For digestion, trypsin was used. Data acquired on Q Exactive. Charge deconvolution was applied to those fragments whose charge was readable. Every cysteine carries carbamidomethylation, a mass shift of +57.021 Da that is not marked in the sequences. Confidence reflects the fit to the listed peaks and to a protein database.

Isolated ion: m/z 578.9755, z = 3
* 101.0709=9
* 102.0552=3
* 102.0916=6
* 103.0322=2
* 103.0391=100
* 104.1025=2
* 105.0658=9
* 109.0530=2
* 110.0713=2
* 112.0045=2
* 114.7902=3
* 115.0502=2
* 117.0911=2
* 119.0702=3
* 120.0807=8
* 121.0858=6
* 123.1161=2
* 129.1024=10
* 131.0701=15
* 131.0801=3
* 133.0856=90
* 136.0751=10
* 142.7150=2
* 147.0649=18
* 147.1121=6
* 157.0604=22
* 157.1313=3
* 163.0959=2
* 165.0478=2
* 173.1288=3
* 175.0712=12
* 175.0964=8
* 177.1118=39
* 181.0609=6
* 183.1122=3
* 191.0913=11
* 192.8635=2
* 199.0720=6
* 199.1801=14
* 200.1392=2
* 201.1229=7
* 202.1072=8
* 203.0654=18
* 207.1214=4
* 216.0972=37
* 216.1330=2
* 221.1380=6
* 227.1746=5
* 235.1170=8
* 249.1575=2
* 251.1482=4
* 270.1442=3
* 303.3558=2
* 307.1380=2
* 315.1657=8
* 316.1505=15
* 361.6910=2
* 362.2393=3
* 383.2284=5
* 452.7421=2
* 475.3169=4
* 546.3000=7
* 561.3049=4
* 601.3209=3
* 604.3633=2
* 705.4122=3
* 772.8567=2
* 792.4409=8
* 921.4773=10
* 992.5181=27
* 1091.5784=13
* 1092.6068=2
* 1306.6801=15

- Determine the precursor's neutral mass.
  Multiplying (m/z − 1.00728) by 3 gives a neutral mass of 1733.905 Da.

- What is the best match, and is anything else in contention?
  {"SDLISQVAESTELSKK": "firm"}

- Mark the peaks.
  {"992.5181": "y9", "203.0654": "b2", "1306.6801": "y12", "316.1505": "b3", "1091.5784": "y10", "175.0712": "a2", "921.4773": "y8", "129.1024": "y1-H2O", "101.0709": "imm. Q", "792.4409": "y7", "315.1657": "internal SQV", "546.3000": "y10²⁺", "147.1121": "y1", "475.3169": "y4", "102.0552": "imm. E", "362.2393": "y3", "705.4122": "y6", "601.3209": "y11-H2O²⁺", "452.7421": "y8-NH3²⁺", "604.3633": "y5"}

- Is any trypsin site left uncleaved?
  1, on the C-terminal side of K15.